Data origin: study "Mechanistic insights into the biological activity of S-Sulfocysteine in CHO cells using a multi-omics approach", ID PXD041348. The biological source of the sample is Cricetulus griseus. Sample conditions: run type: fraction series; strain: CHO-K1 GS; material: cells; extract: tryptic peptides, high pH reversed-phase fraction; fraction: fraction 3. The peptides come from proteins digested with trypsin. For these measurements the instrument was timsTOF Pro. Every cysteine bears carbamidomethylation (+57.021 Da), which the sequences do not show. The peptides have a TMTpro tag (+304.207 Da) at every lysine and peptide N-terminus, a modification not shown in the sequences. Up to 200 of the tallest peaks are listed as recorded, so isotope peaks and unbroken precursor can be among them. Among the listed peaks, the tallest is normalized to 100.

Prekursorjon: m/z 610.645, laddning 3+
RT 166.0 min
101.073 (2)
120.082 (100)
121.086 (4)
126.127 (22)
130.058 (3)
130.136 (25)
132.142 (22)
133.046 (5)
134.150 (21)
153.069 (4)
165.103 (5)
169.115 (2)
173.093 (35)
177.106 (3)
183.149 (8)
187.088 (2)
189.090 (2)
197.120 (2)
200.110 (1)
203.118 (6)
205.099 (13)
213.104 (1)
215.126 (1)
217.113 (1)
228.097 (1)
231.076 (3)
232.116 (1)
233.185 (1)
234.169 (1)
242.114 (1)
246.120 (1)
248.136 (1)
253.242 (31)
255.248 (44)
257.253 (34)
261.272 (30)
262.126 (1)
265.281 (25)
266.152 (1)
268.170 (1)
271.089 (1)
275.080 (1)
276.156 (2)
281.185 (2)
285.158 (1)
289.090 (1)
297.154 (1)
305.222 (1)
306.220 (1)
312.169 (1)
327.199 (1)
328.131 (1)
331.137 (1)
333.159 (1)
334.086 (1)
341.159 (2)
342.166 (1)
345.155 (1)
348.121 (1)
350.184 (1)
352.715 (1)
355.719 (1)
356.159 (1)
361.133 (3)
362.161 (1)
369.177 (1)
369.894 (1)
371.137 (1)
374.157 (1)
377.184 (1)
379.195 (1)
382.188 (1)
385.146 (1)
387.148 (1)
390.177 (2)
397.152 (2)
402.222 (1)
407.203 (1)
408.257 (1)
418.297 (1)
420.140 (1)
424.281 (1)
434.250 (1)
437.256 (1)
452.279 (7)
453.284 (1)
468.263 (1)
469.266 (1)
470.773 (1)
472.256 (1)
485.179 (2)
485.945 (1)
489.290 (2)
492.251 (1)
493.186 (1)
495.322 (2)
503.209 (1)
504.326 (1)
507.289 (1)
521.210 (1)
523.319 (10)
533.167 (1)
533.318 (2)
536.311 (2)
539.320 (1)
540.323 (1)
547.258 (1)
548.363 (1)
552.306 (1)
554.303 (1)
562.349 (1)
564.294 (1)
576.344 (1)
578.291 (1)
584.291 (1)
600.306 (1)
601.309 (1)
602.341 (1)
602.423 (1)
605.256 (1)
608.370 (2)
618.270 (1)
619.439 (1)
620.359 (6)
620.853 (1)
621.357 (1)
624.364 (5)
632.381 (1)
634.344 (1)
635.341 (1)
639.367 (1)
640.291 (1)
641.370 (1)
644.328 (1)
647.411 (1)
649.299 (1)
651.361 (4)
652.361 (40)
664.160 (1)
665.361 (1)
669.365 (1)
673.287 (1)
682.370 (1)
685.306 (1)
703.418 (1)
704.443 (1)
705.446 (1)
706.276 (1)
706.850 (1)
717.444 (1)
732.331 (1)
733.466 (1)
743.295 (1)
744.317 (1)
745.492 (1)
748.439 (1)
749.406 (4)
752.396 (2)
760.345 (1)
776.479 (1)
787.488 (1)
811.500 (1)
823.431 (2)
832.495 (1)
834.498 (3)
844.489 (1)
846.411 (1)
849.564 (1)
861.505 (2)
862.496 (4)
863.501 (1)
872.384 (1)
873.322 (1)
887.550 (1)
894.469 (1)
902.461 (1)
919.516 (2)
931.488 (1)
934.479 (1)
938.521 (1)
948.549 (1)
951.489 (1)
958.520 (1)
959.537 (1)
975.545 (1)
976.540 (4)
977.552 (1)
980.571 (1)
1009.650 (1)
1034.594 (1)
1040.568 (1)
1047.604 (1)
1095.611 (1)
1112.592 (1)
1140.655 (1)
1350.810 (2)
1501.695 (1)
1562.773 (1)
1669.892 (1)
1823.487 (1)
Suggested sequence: FAEPIGGFQCVFPG (99%)
Modified residues: only the fixed ones
Formula: C80[13C]7H125N17[15N]2O22S
Matched intensity: 48%
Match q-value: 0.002
Precursor neutral mass: 1828.913 Da
Fragment annotation: [(120.082, "Imm-F"), (652.361, "b3"), (173.093, "y2"), (130.136, "tag reporter"), (126.127, "tag reporter"), (132.142, "tag reporter"), (134.150, "tag reporter"), (523.319, "b2"), (452.279, "b1"), (624.364, "a3"), (976.540, "b7"), (121.086, "Imm-F isotope"), (749.406, "b4"), (862.496, "b5"), (834.498, "a5"), (390.177, "internal-GGFQ"), (919.516, "b6"), (495.322, "a2"), (472.256, "internal-PIGGF"), (493.186, "internal-GFQC"), (424.281, "a1"), (453.284, "b1 isotope"), (948.549, "a7"), (634.344, "b3-H2O"), (844.489, "b5-H2O"), (958.520, "b7-H2O"), (977.552, "b7 isotope"), (863.501, "b5 isotope")]